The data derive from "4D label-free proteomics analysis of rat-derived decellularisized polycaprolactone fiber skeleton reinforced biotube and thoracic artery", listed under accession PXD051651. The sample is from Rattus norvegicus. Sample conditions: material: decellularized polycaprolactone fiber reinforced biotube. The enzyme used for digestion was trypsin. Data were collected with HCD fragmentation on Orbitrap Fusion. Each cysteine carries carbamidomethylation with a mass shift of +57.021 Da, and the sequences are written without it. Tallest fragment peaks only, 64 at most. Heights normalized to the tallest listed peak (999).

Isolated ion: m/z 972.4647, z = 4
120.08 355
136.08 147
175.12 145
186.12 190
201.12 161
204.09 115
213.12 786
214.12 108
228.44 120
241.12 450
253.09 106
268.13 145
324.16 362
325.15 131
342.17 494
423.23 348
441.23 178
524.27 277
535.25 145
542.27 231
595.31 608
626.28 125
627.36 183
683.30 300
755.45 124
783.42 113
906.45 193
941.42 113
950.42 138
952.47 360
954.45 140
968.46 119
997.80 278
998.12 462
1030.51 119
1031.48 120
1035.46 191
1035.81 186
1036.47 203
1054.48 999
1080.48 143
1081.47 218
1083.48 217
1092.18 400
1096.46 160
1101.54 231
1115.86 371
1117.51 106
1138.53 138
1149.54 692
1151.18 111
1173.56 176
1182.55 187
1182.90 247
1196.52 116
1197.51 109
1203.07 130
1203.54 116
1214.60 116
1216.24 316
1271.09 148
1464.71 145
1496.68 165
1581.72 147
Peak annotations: 175.12 (y1 +R); 627.36 (y5); 755.45 (y6 +K); 1030.51 (y8 +CD); 1101.54 (y9 +A); 1464.71 (y12 +YSI); 954.45 (y16^2); 1271.09 (y21^2); 997.80 (y25^3); 1054.48 (y27^3 +GI); 1092.18 (y28^3 +I); 1115.86 (y29^3 +A); 1149.54 (y30^3 +T); 1182.55 (y31^3 +V); 1216.24 (y32^3 +T); 241.12 (b2 +(+26.02)-DV); 342.17 (b3 +T); 441.23 (b4 +V); 542.27 (b5 +T); 783.42 (b8 +AIG); 324.16 (b3-H2O); 423.23 (b4-H2O); 524.27 (b5-H2O); 595.31 (b6-H2O); 1203.07 (b22-H2O^2); 1203.54 (b22-NH3^2); 213.12 (a2); 201.12 (VT internal); 120.08 (immonium F); 136.08 (immonium Y)
Proposed sequence: (+26.02)-DVTVTAIGIGDMFHETHESENLYSIACDKPQQVR (40%)
Observed mass: 3885.830 Da